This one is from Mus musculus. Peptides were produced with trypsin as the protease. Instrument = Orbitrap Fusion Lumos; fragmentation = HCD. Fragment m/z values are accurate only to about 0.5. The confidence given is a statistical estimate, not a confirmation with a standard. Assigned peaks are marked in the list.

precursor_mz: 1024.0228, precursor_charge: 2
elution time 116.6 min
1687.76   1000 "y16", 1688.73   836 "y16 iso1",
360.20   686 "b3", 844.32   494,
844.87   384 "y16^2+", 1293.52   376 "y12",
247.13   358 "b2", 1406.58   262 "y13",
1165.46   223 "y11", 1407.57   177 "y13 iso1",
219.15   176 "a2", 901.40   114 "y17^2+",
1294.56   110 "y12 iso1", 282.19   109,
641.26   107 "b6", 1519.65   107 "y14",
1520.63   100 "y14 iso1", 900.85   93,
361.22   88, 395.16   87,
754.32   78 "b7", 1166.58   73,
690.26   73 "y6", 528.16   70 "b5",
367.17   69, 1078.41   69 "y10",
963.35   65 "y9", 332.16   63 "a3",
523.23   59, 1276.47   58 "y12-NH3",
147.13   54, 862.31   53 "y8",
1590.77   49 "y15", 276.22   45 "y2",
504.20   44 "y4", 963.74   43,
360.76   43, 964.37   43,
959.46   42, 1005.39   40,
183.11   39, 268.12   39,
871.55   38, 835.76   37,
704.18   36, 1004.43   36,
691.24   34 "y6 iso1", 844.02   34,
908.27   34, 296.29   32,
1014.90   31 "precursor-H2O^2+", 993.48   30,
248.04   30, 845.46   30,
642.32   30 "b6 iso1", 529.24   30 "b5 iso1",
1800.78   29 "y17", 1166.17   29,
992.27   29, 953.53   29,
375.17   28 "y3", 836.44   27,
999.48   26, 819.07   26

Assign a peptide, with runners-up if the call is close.
M(ox)VIPALIQSDTGDSVEVTR
Confidence: confident

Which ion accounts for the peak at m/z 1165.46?
For m/z 1165.46, the assignment is y11: the last 11 residues (SDTGDSVEVTR), charge 1+.

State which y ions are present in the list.
y2, y3, y4, y6, y8, y9, y10, y11, y12, y13, y14, y15, y16 and y17.